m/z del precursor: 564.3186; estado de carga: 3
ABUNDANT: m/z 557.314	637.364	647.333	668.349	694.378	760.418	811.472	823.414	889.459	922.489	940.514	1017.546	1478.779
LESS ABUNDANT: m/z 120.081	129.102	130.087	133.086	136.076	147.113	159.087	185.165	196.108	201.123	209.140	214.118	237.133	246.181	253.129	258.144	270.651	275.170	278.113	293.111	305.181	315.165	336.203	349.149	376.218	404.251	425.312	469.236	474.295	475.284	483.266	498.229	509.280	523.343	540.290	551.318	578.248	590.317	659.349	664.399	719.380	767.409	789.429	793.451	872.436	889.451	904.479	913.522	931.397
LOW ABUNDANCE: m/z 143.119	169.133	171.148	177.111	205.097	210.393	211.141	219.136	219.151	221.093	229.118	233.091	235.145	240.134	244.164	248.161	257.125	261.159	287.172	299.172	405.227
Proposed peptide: IVYNALKEIGDVTQK
Confidence: almost certain, 99%
Chemical formula: C76H127N19O24
Calculated mass: 1689.9301 Da
Share of listed intensity explained: 43%
From protein: Small ribosomal subunit protein uS7c (rps7, P48267)
Protein positions: 42-56
Species: Chlamydomonas reinhardtii
Precursor neutral mass: 1689.934 Da
Residues the ladder does not order: N4-L6, V12-T13
Annotated peaks:
- y1, 147.113
- y2, 275.170
- y4, 475.284
- y5, 590.317
- y6, 647.333
- y7, 760.418
- y8, 889.459
- y9, 1017.546
- y9^2, 509.280
- y13, 1478.779
- y14^2, 789.429
- b3, 376.218
- b10^2, 551.318
- y1-H2O, 129.102
- y1-NH3, 130.087
- y2-NH3, 258.144
- y6-H2O^2, 315.165
- y8-NH3, 872.436
- y10-NH3^2, 557.314
- b8-H2O, 913.522
- a2, 185.165
- int(NAL), 299.172
- int(YNA), 349.149
- immonium Y, 136.076
Probably co-isolated: HVVFGQVVEGYEVVK, charge 3, m/z 563.64; its peaks: b2 237.133, y2 246.181, b3 336.203, b4 483.266, b5 540.290, b6 668.349, y6 694.378, y7 823.414, y8 922.489

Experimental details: The origin of the sample is Chlamydomonas reinhardtii. The sample: material: cells, membrane-enriched pellet; treatment: UV-B; time: 16 h; medium: High Salt Medium. The protease here was trypsin. Source instrument: Q Exactive HF.